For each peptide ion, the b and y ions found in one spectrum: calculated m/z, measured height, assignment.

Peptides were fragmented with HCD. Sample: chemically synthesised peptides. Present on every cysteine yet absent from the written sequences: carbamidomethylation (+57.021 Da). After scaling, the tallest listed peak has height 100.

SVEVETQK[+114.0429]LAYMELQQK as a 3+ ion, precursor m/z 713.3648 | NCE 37
147.1128	30	y1+
187.1077	100	b2+
275.1714	28	y2+
316.1503	53	b3+
403.2299	22	y3+
415.2187	14	b4+
516.3140	35	y4+
645.3566	36	y5+
776.3971	41	y6+
939.4604	40	y7+
1010.4976	53	y8+
1123.5817	32	y9+
1365.7195	7	y10+

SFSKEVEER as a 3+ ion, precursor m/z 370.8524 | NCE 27
175.1190	28	y1+
235.1077	10	b2+
290.1423	3	b5++
304.1616	31	y2+
395.2087	23	y6++
433.2041	33	y3+
438.7247	63	y7++
512.2589	24	y8++
532.2725	39	y4+
579.2773	6	b5+
661.3151	100	y5+
789.4101	6	y6+

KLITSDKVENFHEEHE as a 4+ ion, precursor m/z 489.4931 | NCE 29
148.0604	65	y1+
242.1863	10	b2+
285.1194	25	y2+
340.6353	25	y5++
355.2704	15	b3+
390.5001	5	y9+++
414.1619	25	y3+
433.1984	35	y10+++
456.3181	5	b4+
471.1910	20	y7++
500.5514	15	y12+++
534.2340	50	y13+++
535.7123	40	y8++
543.2045	40	y4+
571.9286	100	y14+++
585.2465	70	y9++
603.3040	15	b15+++
609.6234	85	y15+++
649.2940	15	y10++
658.3770	20	b6+
680.2634	25	y5+
706.8075	10	y11++
750.3235	30	y12++
786.4720	5	b7+
800.8474	95	y13++
857.3893	10	y14++
941.3748	5	y7+
1070.4174	5	y8+

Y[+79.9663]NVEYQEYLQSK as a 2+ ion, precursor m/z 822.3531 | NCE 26
147.1128	5	y1+
234.1448	26	y2+
358.0799	100	b2+
362.2034	21	y3+
457.1483	69	b3+
475.2875	24	y4+
529.7613	2	y8++
586.1909	27	b4+
638.3508	27	y5+
643.8168	3	y10++
749.2542	8	b5+
767.3934	33	y6+
877.3128	4	b6+
895.4520	49	y7+
1006.3553	5	b7+
1058.5153	99	y8+
1187.5579	95	y9+
1282.5028	4	b9+
1286.6263	29	y10+
1497.5934	1	b11+

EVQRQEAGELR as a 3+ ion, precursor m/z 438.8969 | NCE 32
175.1190	41	y1+
229.1183	6	b2+
288.2030	3	y2+
474.2671	1	y4+
479.7569	97	y8++
543.7861	100	y9++
545.3042	4	y5+
593.3204	7	y10++
674.3468	3	y6+
802.4053	3	y7+

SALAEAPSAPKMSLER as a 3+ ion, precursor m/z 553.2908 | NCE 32
159.0764	23	b2+
175.1190	9	y1+
272.1605	20	b3+
343.1976	4	b4+
417.2456	1	y3+
430.7366	7	y7++
466.2551	6	y8++
504.2776	4	y4+
509.7711	5	y9++
543.2773	2	b6+
558.2975	100	y10++
593.8161	52	y11++
635.3181	6	y5+
640.3301	1	b7+
658.3373	37	y12++
693.8559	61	y13++
750.3979	12	y14++
763.4131	3	y6+
860.4658	34	y7+
931.5030	4	y8+
1018.5350	7	y9+
1115.5878	17	y10+
1186.6249	3	y11+

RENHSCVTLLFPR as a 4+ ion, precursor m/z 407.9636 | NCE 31
136.5895	2	y2++
175.1190	50	y1+
210.1237	4	y3++
269.1300	6	b4++
272.1717	100	y2+
312.6461	15	b5++
328.8154	12	b8+++
392.6614	75	b6++
400.1939	6	b3+
419.2401	92	y3+
442.1956	42	b7++
492.7194	48	b8++
532.3242	67	y4+
537.2528	15	b4+
549.2615	10	b9++
624.2849	8	b5+
645.4083	12	y5+
784.3155	8	b6+
883.3839	4	b7+
984.4316	4	b8+
1097.5156	2	b9+

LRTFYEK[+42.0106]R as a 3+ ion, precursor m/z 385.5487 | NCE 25
175.1190	8	y1+
270.1924	7	b2+
319.1689	11	y4++
345.2245	47	y2+
371.2401	14	b3+
474.2671	100	y3+
518.3085	88	b4+
521.2775	11	y7++
637.3304	30	y4+
681.3719	20	b5+

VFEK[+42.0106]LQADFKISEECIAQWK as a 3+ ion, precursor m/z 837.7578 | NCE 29
147.1128	17	y1+
247.1441	64	b2+
333.1921	37	y2+
376.1867	17	b3+
461.2507	14	y3+
532.2878	40	y4+
546.2922	40	b4+
645.3719	5	y5+
659.3763	13	b5+
696.3530	5	y11++
769.8872	30	y12++
787.4349	5	b6+
805.4025	32	y6+
827.4007	16	y13++
853.9354	4	b14++
862.9193	39	y14++
926.9485	69	y15++
934.4451	25	y7+
983.4906	100	y16++
1063.4877	18	y8+
1068.5433	58	y17++
1120.5674	5	b9+
1133.0647	85	y18++
1150.5198	92	y9+
1206.5989	18	y19++
1263.6038	32	y10+
1391.6987	7	y11+
1538.7672	6	y12+
1724.8312	4	y14+

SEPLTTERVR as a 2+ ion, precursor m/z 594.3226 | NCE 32
175.1190	10	y1+
217.0819	7	b2+
274.1874	2	y2+
314.1347	3	b3+
381.2169	2	y6++
430.2885	4	y3+
486.2853	100	y8++
550.8066	3	y9++
559.3311	1	y4+
660.3787	3	y5+
761.4265	5	y6+
874.5105	2	y7+
914.4578	3	b8+
971.5632	6	y8+
1013.5262	3	b9+

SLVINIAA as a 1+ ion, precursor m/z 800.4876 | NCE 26
161.0921	1	y2+
201.1234	25	b2+
274.1761	7	y3+
300.1918	100	b3+
388.2191	11	y4+
413.2758	32	b4+
501.3031	8	y5+
527.3188	93	b5+
640.4028	97	b6+
711.4399	18	b7+

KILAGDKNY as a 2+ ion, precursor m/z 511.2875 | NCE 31
182.0812	29	y1+
242.1863	31	b2+
296.1241	23	y2+
355.2704	23	b3+
420.7505	20	b8++
424.2191	23	y3+
426.3075	14	b4+
483.3289	3	b5+
539.2460	6	y4+
596.2675	31	y5+
598.3559	23	b6+
667.3046	49	y6+
726.4509	37	b7+
780.3887	100	y7+
840.4938	6	b8+
893.4727	26	y8+

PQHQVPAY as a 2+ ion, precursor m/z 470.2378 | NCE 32
182.0812	52	y1+
226.1186	8	b2+
246.1217	22	b4++
253.1183	21	y2+
295.6559	26	b5++
344.1823	15	b6++
350.1711	81	y3+
363.1775	38	b3+
379.7008	6	b7++
449.2395	3	y4+
491.2361	85	b4+
590.3045	100	b5+
687.3573	3	b6+
758.3944	11	b7+

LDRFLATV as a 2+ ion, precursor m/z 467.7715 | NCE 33
118.0863	54	y1+
219.1339	67	y2+
229.1183	10	b2+
266.6476	1	b4++
290.1711	1	y3+
323.1896	1	b5++
385.2194	23	b3+
409.2320	4	b7++
532.2878	25	b4+
645.3719	59	b5+
706.4246	4	y6+
716.4090	100	b6+
817.4567	25	b7+
821.4516	7	y7+